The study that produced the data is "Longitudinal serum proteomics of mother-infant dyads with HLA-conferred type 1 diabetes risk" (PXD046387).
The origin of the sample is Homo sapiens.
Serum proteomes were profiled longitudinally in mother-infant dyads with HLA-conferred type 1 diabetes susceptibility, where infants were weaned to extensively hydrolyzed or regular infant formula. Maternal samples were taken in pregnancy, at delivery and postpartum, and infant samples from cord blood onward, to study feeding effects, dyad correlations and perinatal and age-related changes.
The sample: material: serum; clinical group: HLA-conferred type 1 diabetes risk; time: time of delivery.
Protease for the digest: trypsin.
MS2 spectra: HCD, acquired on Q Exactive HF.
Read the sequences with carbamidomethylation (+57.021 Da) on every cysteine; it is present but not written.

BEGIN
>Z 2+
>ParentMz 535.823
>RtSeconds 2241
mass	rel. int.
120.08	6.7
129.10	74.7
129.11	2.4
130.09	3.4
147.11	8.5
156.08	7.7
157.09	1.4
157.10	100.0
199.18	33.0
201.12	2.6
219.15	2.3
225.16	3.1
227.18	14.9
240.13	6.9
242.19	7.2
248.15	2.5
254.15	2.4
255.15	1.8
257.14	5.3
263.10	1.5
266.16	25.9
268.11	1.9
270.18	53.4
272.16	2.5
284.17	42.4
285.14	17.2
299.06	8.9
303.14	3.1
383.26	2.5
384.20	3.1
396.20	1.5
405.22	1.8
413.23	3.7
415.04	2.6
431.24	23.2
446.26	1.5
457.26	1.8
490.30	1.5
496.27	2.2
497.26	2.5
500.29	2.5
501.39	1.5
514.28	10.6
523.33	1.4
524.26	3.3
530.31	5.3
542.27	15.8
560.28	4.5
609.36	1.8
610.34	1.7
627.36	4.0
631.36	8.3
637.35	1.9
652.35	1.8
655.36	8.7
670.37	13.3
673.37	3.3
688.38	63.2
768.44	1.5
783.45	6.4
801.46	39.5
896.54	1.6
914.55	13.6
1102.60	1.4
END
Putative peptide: (carb)-LLIGTVFHK
Confidence: 70%
Lower-ranked matches: (carb)-ILIGTVFHK (15%)
The sequence fits with Ile and with Leu.
Observed mass: 1069.631 Da
Ion assignments for the first candidate: 120.08 Imm-F | 129.10 a1 | 130.09 y1-NH3 | 147.11 y1 | 157.10 b1 | 199.18 internal-LI-CO | 201.12 internal-TV | 227.18 internal-LI | 242.19 a2 | 254.15 internal-IGT-H2O | 257.14 internal-FH-CO | 266.16 y2-H2O | 270.18 b2 | 272.16 internal-IGT | 284.17 y2 | 285.14 internal-FH | 383.26 b3 | 384.20 internal-VFH | 405.22 internal-GTVF | 413.23 y3-H2O | 431.24 y3 | 523.33 b5-H2O | 530.31 y4 | 631.36 y5 | 670.37 y6-H2O | 688.38 y6 | 783.45 y7-H2O | 801.46 y7 | 896.54 y8-H2O | 914.55 y8